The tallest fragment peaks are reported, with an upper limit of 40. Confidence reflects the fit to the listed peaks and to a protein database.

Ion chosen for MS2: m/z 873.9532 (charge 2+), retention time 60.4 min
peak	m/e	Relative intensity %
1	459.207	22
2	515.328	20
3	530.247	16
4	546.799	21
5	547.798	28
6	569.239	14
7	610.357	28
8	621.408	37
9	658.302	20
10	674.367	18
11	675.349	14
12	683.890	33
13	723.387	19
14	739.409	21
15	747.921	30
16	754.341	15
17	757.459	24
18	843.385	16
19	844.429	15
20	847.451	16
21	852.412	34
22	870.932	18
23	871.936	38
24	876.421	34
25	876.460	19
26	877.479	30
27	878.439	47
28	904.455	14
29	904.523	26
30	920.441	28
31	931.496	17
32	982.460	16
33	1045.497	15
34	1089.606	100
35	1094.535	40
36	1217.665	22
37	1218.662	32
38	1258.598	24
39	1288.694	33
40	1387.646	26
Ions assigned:
m/z 515.328: y4
m/z 757.459: y6 +LE
m/z 904.523: y7 +F
m/z 1089.606: y10 +GGA
m/z 1217.665: y11 +Q
m/z 1288.694: y12 +A
m/z 459.207: b4
m/z 530.247: b5 +A
m/z 658.302: b6 +Q
m/z 843.385: b9 +GGA
m/z 754.341: b8-H2O
m/z 1218.662: y11 M+1
Interpretation: SIEEAQGGAFLELLNR
P(correct): 0.90
Calculated monoisotopic mass: 1745.8948 Da | Error: -1.7 ppm | Explained intensity: 33% | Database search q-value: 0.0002

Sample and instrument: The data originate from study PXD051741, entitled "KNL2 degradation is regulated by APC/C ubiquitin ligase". The sample was prepared from Arabidopsis thaliana. GS-tagged KNL2 was affinity-purified on IgG magnetic beads from PSB-D cell extracts, separated by SDS-PAGE, and the gel lanes were sliced and digested in-gel with trypsin. Peptides were run on a C18 nanoLC coupled to a maXis plus UHR-QTOF with DDA and CID. Enzyme: trypsin. The mass spectrometer was maXis.